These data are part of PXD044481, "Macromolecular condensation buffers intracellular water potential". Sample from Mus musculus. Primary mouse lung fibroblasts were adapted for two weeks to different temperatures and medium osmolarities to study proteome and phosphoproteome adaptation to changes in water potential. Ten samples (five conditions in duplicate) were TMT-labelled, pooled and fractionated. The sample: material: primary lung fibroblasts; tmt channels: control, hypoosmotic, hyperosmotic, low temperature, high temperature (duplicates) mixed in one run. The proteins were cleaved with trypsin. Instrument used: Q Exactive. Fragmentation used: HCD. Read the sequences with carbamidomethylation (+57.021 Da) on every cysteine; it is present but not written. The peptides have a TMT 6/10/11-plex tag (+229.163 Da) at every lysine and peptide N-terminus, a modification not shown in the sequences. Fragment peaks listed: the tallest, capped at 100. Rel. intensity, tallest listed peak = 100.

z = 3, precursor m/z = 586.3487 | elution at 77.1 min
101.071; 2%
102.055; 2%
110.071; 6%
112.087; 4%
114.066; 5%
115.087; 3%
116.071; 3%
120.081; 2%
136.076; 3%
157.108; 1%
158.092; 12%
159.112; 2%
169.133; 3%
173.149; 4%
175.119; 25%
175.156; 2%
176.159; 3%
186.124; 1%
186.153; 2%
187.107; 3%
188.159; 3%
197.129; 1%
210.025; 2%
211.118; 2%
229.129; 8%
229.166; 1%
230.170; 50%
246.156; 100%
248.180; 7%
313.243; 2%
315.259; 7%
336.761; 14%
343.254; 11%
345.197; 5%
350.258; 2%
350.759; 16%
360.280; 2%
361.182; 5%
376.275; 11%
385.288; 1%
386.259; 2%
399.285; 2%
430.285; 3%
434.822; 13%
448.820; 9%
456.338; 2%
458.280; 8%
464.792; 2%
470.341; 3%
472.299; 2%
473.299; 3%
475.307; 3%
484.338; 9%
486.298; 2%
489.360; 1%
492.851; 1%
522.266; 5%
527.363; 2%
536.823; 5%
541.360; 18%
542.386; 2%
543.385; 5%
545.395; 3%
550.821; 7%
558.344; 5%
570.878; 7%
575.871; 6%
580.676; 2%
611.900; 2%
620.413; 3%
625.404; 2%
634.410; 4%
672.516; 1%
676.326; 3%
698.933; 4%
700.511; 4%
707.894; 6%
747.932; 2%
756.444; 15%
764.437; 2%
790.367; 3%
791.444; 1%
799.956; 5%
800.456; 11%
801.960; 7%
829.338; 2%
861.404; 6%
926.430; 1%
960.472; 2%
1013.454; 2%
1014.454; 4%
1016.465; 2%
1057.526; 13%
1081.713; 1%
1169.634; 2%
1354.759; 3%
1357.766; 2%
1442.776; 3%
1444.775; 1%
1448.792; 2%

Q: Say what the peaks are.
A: {"175.119": "y1", "246.156": "y2", "361.182": "y3", "676.326": "y6", "790.367": "y7", "861.404": "y8", "960.472": "y9", "1057.526": "y10", "707.894": "y11(2+)", "343.254": "b1", "700.511": "b2", "350.759": "b2(2+)", "399.285": "b3(2+)", "448.820": "b4(2+)", "484.338": "b5(2+)", "1081.713": "b6", "541.360": "b6(2+)", "634.410": "b8(2+)", "698.933": "b9(2+)", "756.444": "b10(2+)", "157.108": "y1-H2O", "158.092": "y1-NH3", "229.129": "y2-NH3", "575.871": "b7-H2O(2+)", "625.404": "b8-H2O(2+)", "747.932": "b10-NH3(2+)", "315.259": "a1", "672.516": "a2", "580.676": "precursor-NH3(3+)", "159.112": "internal-SV-CO", "169.133": "internal-PV-CO", "187.107": "internal-SV", "197.129": "internal-PV", "102.055": "E immonium", "112.087": "R-NH3 immonium", "230.170": "tag ion"}

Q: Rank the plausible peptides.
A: LKPVANSVEDAR [99%]

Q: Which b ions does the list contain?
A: b1, b2, b3, b4, b5, b6, b8, b9 and b10.

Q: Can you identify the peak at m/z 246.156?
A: That's y2 at m/z 246.156, in other words the last 2 residues (AR), charge 1+.

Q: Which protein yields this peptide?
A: Raftlin (Rftn1, Q6A0D4), residues 177 to 188.

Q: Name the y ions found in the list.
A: y1, y2, y3, y6, y7, y8, y9, y10 and y11.